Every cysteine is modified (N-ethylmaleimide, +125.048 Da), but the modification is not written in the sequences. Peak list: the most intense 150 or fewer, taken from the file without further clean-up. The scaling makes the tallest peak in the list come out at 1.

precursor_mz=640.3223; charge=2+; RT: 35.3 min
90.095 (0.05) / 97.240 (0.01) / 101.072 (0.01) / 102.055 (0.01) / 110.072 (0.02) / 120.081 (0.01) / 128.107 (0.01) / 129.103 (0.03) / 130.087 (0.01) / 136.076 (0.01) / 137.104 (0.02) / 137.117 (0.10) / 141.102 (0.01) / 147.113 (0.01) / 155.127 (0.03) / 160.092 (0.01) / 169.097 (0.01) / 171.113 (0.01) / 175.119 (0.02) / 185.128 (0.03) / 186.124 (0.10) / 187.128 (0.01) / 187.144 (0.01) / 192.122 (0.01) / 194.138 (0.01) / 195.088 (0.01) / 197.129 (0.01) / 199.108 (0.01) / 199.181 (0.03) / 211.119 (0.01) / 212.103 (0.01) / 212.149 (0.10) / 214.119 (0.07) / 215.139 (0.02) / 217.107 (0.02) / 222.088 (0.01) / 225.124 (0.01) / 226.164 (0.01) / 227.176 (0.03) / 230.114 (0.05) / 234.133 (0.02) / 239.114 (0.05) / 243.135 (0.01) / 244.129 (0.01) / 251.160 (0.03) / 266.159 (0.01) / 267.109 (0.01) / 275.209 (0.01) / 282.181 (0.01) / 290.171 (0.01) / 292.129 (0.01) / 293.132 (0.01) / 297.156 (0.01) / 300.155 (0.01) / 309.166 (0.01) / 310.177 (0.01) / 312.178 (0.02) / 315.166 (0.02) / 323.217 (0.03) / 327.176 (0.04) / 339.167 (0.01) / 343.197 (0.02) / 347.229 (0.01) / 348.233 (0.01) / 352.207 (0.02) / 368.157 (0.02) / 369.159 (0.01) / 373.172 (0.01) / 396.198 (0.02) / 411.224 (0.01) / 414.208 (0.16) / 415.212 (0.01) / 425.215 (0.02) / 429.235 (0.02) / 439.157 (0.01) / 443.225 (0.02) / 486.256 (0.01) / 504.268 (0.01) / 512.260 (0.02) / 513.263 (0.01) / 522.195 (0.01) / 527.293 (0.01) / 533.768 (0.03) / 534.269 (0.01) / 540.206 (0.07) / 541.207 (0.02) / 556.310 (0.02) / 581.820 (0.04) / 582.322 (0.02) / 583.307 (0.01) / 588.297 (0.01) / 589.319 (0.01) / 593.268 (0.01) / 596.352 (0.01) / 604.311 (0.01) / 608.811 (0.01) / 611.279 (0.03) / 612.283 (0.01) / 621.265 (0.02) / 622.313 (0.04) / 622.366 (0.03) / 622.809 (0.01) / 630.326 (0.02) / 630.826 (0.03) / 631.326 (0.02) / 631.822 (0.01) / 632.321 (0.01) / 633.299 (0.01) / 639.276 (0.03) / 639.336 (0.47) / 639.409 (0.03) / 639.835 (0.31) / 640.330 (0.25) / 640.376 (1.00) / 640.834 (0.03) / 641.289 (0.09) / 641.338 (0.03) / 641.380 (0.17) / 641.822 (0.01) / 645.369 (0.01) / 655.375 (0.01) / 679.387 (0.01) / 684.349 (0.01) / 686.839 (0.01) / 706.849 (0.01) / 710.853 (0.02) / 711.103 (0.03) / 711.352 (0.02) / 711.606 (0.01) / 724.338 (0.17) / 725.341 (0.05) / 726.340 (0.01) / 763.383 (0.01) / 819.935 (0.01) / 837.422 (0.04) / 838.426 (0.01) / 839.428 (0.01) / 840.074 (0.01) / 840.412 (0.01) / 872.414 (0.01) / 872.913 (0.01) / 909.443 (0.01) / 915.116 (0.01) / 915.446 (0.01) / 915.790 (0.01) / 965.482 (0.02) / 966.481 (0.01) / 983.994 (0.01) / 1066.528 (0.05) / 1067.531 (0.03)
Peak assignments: 101.072 [imm Q], 102.055 [imm E], 110.072 [imm H], 175.119 [y(1)], 186.124 [a(2)], 187.128 [a(2) isotope], 214.119 [b(2)], 297.156 [b(3)-H2O], 312.178 [y(2)], 315.166 [b(3)], 343.197 [int TQL], 425.215 [b(4)-H2O], 443.225 [b(4)], 512.260 [y(4)], 513.263 [y(4) isotope], 533.768 [y(9)^2+], 534.269 [y(9)^2+ isotope], 556.310 [b(5)], 583.307 [y(10)^2+], 724.338 [y(6)], 725.341 [y(6) isotope], 726.340 [y(6) 2nd isotope], 837.422 [y(7)], 838.426 [y(7) isotope], 839.428 [y(7) 2nd isotope], 965.482 [y(8)], 966.481 [y(8) isotope], 1066.528 [y(9)], 1067.531 [y(9) isotope]
Top hit: NVTQLPDAEHR (almost certain, 99%)
Molecular formula: C53H86N18O19 | Explained intensity: 16% | Taxon: Drosophila melanogaster

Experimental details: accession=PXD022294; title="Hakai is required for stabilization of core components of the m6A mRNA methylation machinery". The sample under study is from Drosophila melanogaster. Recorded for this sample: strain: S2R+; material: cells; silac mix: Hakai knockdown (heavy) vs lacZ control knockdown (light), forward. Proteins were digested with trypsin. Fragmentation: HCD; instrument: Q Exactive Plus.